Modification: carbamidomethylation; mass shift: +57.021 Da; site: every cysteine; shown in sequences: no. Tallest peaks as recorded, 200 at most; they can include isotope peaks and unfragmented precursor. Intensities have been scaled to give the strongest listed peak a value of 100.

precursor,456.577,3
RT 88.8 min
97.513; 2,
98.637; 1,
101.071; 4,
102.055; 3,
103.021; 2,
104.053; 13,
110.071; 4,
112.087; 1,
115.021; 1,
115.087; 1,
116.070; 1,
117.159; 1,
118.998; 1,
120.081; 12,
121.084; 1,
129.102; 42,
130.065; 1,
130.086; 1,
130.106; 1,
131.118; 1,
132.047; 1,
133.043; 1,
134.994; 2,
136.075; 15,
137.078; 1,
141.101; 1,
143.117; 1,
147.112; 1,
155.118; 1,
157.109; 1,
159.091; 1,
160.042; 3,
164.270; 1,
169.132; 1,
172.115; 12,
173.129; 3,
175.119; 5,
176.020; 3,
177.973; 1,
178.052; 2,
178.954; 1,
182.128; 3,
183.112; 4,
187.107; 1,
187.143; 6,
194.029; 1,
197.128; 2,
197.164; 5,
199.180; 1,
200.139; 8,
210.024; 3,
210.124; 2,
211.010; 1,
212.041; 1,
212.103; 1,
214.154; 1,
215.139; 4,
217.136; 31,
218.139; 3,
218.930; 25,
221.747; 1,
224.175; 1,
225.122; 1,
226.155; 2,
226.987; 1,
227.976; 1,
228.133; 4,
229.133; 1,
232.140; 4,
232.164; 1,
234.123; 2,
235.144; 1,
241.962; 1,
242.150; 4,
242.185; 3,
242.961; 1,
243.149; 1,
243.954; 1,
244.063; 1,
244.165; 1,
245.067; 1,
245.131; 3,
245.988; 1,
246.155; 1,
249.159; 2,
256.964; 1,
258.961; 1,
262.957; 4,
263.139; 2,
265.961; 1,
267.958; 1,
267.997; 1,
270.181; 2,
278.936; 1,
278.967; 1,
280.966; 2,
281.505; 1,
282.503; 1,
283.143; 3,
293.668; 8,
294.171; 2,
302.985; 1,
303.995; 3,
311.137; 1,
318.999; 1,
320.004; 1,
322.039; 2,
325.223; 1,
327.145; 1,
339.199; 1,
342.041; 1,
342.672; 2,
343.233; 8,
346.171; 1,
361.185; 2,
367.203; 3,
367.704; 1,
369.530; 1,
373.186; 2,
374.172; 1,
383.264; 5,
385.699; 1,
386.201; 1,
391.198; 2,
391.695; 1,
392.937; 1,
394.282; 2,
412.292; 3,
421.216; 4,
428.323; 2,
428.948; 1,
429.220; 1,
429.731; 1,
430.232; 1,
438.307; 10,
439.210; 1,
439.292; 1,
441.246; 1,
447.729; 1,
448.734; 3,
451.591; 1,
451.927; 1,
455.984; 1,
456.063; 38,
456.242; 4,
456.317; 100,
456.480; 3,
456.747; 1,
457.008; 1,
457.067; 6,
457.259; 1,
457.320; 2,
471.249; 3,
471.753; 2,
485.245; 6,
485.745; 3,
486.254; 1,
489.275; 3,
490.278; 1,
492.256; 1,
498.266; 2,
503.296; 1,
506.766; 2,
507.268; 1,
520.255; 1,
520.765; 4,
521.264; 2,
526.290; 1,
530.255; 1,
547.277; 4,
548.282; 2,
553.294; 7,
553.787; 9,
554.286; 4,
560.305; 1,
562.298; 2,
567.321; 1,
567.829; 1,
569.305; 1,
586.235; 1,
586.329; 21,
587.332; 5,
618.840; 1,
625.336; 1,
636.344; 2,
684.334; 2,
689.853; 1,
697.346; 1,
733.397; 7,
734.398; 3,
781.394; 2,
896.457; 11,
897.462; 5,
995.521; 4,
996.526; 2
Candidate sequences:
* MIQVYFPKEGR (confident)
Molecular formula: C63H98N16O16S; Share of listed intensity explained: 30%; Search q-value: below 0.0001
Identified fragments:
175.119  y1
232.140  y2
361.185  y3
489.275  y4
586.329  y5
293.668  y5²⁺
733.397  y6
367.203  y6²⁺
896.457  y7
448.734  y7²⁺
995.521  y8
498.266  y8²⁺
562.298  y9²⁺
618.840  y10²⁺
245.131  b2
373.186  b3
157.109  y1-H2O
569.305  y5-NH3
553.294  y9-H2O²⁺
553.787  y9-NH3²⁺
217.136  a2
391.198  int(QVY)
101.071  immonium Q
102.055  immonium E
104.053  immonium M
112.087  immonium R-NH3
120.081  immonium F
136.075  immonium Y
121.084  immonium F M+1
137.078  immonium Y M+1
218.139  a2 M+1
294.171  y5²⁺ M+1
367.704  y6²⁺ M+1
490.278  y4 M+1
554.286  y9-NH3²⁺ M+1
587.332  y5 M+1
734.398  y6 M+1
897.462  y7 M+1
996.526  y8 M+1

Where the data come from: The study covers Homo sapiens and Mus musculus. The sample was digested using trypsin. Recorded on Q Exactive.